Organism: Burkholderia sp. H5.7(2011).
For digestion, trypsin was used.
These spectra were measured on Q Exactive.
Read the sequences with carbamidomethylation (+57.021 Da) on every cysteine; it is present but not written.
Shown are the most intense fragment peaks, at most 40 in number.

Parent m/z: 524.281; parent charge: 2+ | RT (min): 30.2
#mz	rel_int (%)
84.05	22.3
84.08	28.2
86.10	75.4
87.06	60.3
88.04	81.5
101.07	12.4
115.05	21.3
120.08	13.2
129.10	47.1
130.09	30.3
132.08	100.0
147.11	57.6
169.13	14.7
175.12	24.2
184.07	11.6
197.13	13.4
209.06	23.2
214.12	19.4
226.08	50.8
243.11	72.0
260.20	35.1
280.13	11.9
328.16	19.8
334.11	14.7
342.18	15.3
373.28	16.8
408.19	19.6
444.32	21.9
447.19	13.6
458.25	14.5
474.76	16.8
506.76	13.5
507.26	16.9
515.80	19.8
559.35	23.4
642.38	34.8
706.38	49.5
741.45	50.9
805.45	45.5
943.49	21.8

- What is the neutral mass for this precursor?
  Multiplying (m/z − 1.00728) by 2 gives a neutral mass of 1046.547 Da.

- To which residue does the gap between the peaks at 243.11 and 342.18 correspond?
  A residue mass of 99.07, that of valine (V), matches the observed gap of 99.07.

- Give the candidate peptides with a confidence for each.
  1. NQVM[+15.9949]DALLK [99%]

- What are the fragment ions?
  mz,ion
147.11,y1
260.20,y2
373.28,y3
444.32,y4
559.35,y5
706.38,y6
805.45,y7
243.11,b2
342.18,b3
129.10,y1-H2O
130.09,y1-NH3
642.38,y6-CH4SO
741.45,y7-CH4SO
458.25,y8-H2O^2+
226.08,b2-NH3
87.06,a1
334.11,internal M[+15.9949]DA
447.19,internal M[+15.9949]DAL
84.05,Q-NH3 immonium
84.08,K-NH3 immonium
86.10,L/I immonium
88.04,D immonium
101.07,Q immonium